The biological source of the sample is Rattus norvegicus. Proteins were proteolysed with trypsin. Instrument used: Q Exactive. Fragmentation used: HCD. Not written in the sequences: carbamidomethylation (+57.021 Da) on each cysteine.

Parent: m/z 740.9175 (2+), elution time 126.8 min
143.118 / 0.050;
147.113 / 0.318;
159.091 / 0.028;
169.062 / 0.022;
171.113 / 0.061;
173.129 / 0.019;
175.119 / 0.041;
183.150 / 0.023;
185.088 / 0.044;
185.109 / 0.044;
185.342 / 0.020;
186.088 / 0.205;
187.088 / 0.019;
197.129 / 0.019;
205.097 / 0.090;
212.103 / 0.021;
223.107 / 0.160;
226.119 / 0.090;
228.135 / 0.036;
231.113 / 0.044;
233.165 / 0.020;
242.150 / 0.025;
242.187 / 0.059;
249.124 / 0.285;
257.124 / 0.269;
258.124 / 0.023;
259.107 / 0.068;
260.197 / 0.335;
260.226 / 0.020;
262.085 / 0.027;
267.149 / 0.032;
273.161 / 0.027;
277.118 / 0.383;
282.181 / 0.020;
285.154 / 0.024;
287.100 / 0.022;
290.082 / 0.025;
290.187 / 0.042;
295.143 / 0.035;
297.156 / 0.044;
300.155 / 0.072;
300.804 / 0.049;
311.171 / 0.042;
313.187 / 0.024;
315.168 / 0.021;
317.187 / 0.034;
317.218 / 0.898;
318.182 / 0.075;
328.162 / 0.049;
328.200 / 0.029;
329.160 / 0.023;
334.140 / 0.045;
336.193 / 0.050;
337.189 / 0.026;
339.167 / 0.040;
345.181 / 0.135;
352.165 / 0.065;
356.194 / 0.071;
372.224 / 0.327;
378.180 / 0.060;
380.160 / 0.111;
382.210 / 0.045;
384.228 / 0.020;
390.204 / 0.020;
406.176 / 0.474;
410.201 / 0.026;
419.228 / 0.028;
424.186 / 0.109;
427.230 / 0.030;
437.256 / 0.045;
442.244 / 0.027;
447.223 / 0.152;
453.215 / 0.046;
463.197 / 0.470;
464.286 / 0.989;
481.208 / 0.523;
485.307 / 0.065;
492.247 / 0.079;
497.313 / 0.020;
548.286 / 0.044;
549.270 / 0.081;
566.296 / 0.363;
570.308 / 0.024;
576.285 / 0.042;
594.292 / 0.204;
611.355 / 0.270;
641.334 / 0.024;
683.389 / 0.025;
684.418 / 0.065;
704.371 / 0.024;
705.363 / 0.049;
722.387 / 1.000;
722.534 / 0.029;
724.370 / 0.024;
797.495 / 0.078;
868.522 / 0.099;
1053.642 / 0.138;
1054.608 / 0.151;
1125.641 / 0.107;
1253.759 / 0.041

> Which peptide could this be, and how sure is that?
1. ANAVAWALAQIPQK (confidence 99%)

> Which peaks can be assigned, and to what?
ion	m/z
y1	147.113
imm. W	159.091
b2-17	169.062
b2	186.088
b3	257.124
a4	328.200
b4-17	339.167
b4	356.194
y3	372.224
b5-17	410.201
b5	427.230
y4	485.307
y7	797.495
y8	868.522
y9	1054.608
y10	1125.641

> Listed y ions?
y1, y3, y4, y7, y8, y9 and y10.

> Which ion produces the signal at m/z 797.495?
m/z 797.495 is assigned as y7, that is, the last 7 residues (LAQIPQK), charge 1+.

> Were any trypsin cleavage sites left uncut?
Missed sites: 0.